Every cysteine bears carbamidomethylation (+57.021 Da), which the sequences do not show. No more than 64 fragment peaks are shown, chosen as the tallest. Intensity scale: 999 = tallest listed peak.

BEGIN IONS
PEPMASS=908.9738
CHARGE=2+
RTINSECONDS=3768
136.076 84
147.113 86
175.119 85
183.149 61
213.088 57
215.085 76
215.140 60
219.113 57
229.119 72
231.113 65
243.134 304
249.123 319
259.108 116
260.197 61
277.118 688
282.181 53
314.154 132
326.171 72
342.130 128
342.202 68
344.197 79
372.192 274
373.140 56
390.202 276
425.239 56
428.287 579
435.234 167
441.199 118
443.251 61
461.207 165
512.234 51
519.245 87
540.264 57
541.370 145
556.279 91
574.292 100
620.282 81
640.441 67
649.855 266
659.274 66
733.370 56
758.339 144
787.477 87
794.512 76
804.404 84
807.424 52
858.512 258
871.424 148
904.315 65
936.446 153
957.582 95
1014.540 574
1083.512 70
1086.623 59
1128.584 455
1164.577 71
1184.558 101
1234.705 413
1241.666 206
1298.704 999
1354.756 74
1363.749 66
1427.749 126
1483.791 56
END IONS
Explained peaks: 1298.70 (y12) | 277.12 (b2) | 428.29 (y4) | 1234.71 (y12-CH4SO) | 249.12 (a2) | 243.13 (LE internal) | 390.20 (b3) | 372.19 (b3-H2O) | 649.86 (y12++) | 858.51 (y8) | 541.37 (y5) | 342.13 (EPD internal) | 1427.75 (y13) | 441.20 (PDEV internal) | 259.11 (b2-H2O) | 957.58 (y9) | 519.25 (b4) | 787.48 (y7) | 147.11 (y1) | 794.51 (y8-CH4SO) | 229.12 (EV internal) | 640.44 (y6) | 659.27 (PDEVAM[+15.9949] internal) | 1363.75 (y13-CH4SO) | 260.20 (y2) | 215.14 (LE-CO internal) | 1086.62 (y10) | 213.09 (PD internal) | 282.18 (LPA internal) | 512.23 (PDEVA internal)
Peptide: EFLEPDEVAM[+15.9949]VLPALK [0.99]
PTMs: oxidation on M10
Mass error: +0.1 ppm
Share of listed intensity explained: 61%
Bond coverage: 12 of 15
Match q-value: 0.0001
Neutral mass: 1815.933 Da

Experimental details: The sample was prepared from Synechocystis sp. PCC 6803 substr. GT-I. The enzyme used for digestion was trypsin. Setup: Q Exactive HF, HCD.